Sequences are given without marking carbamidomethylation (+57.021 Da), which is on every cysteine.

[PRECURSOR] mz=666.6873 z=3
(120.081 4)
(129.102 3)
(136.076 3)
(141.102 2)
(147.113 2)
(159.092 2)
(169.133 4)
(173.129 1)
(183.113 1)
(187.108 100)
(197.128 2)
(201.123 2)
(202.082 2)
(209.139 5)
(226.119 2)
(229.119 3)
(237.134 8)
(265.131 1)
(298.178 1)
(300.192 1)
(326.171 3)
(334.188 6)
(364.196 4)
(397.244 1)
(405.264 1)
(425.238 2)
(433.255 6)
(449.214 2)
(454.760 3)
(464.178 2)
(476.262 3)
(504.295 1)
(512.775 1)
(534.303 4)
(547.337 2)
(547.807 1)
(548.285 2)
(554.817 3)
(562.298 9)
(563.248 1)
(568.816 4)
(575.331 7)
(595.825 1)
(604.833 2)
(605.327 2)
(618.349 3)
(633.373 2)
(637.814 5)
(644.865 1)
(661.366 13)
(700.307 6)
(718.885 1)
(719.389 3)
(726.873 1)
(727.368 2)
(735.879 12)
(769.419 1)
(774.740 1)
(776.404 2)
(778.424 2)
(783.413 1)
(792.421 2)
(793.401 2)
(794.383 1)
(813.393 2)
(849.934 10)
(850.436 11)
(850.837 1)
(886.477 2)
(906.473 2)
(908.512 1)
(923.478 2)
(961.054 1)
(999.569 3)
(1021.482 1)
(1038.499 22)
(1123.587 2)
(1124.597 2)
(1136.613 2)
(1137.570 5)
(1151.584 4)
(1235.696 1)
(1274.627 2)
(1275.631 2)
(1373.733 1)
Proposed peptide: IDPVHVPQIHVSNFDLPA (very strong, 99%)
Formula: C92H140N24O26
Precursor error: +1.5 ppm
Backbone bonds with an ion: 13 of 17
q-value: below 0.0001
Organism: Trichoplusia ni
Measured neutral mass: 1997.040 Da
Fragment matches:
- 187.108: y2
- 300.192: y3
- 229.119: b2
- 326.171: b3
- 425.238: b4
- 562.298: b5
- 661.366: b6
- 886.477: b8
- 999.569: b9
- 1136.613: b10
- 568.816: b10²⁺
- 1235.696: b11
- 618.349: b11²⁺
- 718.885: b13²⁺
- 792.421: b14²⁺
- 849.934: b15²⁺
- 906.473: b16²⁺
- 783.413: b14-H2O²⁺
- 201.123: a2
- 298.178: a3
- 397.244: a4
- 534.303: a5
- 633.373: a6
- 169.133: internal PV-CO
- 197.128: internal PV
- 202.082: internal SN
- 209.139: internal VH-CO
- 226.119: internal PQ
- 237.134: internal VH
- 334.188: internal PVH
- 433.255: internal PVHV
- 449.214: internal DPVH
- 464.178: internal SNFD
- 476.262: internal PQIH
- 575.331: internal PQIHV
- 120.081: imm F
- 850.436: b15²⁺ 13C

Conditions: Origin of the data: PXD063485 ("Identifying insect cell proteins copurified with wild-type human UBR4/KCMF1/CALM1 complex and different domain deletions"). The biological source of the sample is Trichoplusia ni. The sample: strain: High Five cells; material: purified recombinant human UBR4/KCMF1/CALM1 complex with copurified insect proteins; extract: HisTrap affinity and size-exclusion purification. Peptides were generated by digestion with trypsin. The mass spectrometer used was Orbitrap Exploris 480, with HCD as the fragmentation method.